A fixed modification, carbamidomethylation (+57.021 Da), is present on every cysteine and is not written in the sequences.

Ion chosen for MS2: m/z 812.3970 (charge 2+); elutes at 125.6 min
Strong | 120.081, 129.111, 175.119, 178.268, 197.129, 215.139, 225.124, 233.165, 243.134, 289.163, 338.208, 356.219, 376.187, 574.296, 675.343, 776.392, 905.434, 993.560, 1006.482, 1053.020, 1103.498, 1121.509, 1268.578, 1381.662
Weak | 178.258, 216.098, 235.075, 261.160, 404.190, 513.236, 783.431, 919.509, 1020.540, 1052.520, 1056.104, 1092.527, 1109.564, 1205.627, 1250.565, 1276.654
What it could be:
#1 EIIFDTETTGLDNR - very high, 99%
Mods: none; Monoisotopic mass: 1622.7788 Da; Precursor error: +0.4 ppm; Cleavages seen: 11 of 13; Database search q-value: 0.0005; From protein: DNA polymerase III subunit epsilon (dnaQ, Q2KE97); Species: Rhizobium etli; Observed mass: 1622.779 Da; Residues the ladder does not order: E1-I2, G10-L11
Peak assignments: 175.12 y1, 289.16 y2, 404.19 y3, 574.30 y5, 675.34 y6, 776.39 y7, 905.43 y8, 1006.48 y9, 1121.51 y10, 1268.58 y11, 1381.66 y12, 243.13 b2, 356.22 b3, 1103.50 y10-H2O, 1250.57 y11-H2O, 225.12 b2-H2O, 338.21 b3-H2O, 215.14 a2, 233.17 IF-CO internal, 261.16 IF internal, 376.19 IFD internal, 120.08 Imm-F

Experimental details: The biological material was derived from Rhizobium etli CFN 42. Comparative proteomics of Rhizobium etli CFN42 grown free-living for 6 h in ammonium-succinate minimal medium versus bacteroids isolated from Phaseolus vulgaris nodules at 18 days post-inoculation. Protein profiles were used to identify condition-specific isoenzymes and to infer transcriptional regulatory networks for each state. Conditions of this sample: strain: CFN42; material: free-living cells; setting: free-living culture; time: 6 h growth; medium: minimal medium with ammonium chloride and succinate. Digestion: trypsin. The instrument was LTQ, and the fragmentation method was HCD.